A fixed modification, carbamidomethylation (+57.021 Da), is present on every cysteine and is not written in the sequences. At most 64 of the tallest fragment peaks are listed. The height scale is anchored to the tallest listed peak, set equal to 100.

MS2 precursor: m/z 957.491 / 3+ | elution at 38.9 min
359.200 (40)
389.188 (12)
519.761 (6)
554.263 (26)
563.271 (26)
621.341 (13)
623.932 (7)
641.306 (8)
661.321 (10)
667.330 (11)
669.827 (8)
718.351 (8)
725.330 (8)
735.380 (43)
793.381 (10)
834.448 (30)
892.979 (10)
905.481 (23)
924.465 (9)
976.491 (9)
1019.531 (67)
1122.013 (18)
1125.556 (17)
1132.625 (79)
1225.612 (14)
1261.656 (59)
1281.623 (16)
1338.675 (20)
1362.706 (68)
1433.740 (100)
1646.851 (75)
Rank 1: M[Oxidation]THAPLGSLNSVGGVATEINAVNYVSPR
ID confidence: 75%
Other possibilities: MTH[Oxidation]APLGSLNSVGGVATEINAVNYVSPR (prob. 15%); MTHAP[Oxidation]LGSLNSVGGVATEINAVNYVSPR (prob. 10%)
From protein: Photosystem II CP43 reaction center protein (psbC, P56778)
What each peak is (top candidate): 359.200 -> y3+; 519.761 -> b10++; 554.263 -> b11-H2O++; 563.271 -> b11++; 621.341 -> y5+; 641.306 -> b13++; 661.321 -> b14-NH3++; 667.330 -> b6+; 669.827 -> b14++; 718.351 -> y6-NH3+; 735.380 -> y6+; 793.381 -> b8-H2O+; 834.448 -> y7+; 905.481 -> y8+; 924.465 -> b9+; 1019.531 -> y9+; 1125.556 -> b11+; 1132.625 -> y10+; 1261.656 -> y11+; 1281.623 -> b13+; 1362.706 -> y12+; 1433.740 -> y13+; 1646.851 -> y16+

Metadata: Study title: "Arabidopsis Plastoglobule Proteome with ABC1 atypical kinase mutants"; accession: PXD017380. Organism: Arabidopsis thaliana. Sample conditions: strain: Col-0; time: 2.5 weeks growth; medium: soil, 16 hour photoperiod. The proteins had been digested by trypsin. MS instrument: Q Exactive.